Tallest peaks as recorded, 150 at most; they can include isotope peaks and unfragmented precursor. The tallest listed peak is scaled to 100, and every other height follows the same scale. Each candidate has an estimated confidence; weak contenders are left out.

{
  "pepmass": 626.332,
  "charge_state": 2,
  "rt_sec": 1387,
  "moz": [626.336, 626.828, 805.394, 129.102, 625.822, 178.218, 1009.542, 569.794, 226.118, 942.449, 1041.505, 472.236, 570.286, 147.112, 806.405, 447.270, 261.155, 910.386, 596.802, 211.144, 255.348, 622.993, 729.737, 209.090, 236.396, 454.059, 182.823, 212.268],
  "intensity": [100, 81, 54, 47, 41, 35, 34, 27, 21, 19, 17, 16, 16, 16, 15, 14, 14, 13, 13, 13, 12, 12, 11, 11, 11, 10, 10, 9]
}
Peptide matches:
1) IPVHPND(-18.01)HVNK	0.85
Modifications: dehydration on D7
Formula: C56H86N18O15
Calculated mass: 1250.6520 Da
Intensity explained: 44%
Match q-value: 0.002
Source protein: Fumarate hydratase, mitochondrial (FH, P07954)
Protein's organism: Homo sapiens
Precursor neutral mass: 1250.649 Da
Explained peaks: y1-H2O 129.102 | y1 147.112 | b2 211.144 | y2 261.155 | b4 447.270 | y10²⁺ 569.794 | precursor²⁺ 626.336 | y7 805.394 | y8 942.449

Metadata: The material is from Homo sapiens. The sample: material: retinal pigment epithelium, organelle-enriched fraction; clinical group: no AMD (Minnesota Grading System stage 1). Digestion protease: trypsin. The measurements were made on Orbitrap Fusion Lumos.